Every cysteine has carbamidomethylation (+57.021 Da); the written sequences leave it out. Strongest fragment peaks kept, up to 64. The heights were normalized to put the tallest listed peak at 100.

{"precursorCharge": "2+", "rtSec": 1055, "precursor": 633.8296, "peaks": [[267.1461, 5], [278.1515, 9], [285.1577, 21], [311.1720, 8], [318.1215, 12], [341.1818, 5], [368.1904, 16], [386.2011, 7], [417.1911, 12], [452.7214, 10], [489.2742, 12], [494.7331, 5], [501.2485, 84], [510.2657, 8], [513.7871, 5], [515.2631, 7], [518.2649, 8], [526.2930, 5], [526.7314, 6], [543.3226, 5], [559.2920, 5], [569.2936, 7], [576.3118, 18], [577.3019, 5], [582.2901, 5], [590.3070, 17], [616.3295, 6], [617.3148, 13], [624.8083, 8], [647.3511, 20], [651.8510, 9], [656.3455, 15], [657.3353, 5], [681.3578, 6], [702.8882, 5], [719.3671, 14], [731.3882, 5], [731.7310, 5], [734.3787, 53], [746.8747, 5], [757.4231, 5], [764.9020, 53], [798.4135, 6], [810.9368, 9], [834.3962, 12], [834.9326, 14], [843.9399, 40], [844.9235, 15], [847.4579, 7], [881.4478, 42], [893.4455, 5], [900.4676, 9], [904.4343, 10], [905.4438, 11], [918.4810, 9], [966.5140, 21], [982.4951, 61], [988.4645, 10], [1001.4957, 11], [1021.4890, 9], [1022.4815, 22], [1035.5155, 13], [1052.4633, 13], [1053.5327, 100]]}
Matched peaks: 1053.5327 [y(11)], 982.4951 [y(10)], 734.3787 [y(8)], 881.4478 [y(9)], 285.1577 [b(3)], 647.3511 [y(7)], 576.3118 [y(6)], 368.1904 [b(4)-H2O], 1035.5155 [b(11)], 489.2742 [y(5)], 518.2649 [y(11)-H2O++], 624.8083 [precursor-H2O++], 386.2011 [b(4)], 515.2631 [b(5)-H2O], 559.2920 [y(6)-NH3], 267.1461 [b(3)-H2O]
Best match: NVATFSASGTVGR
Est. probability: 0.90
Close rivals: -
Modified residues: none; Elemental formula: C53H87N17O19; Calculated mass: 1265.6364 Da; Mass error: +6.5 ppm; Share of listed intensity explained: 40%; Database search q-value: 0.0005; Observed mass: 1265.645 Da; Residues the ladder does not order: N1-V2, G9-V11, G12-R13

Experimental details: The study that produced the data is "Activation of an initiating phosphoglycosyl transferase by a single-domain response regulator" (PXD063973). The biological source of the sample is Myxococcus xanthus DK 1622. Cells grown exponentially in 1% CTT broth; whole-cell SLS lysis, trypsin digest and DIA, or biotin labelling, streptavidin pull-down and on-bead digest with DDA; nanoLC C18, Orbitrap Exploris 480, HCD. Sample details: strain: DK1622 background; material: cells. Enzyme used for proteolysis: trypsin. Fragmentation: HCD; instrument: Orbitrap Exploris 480.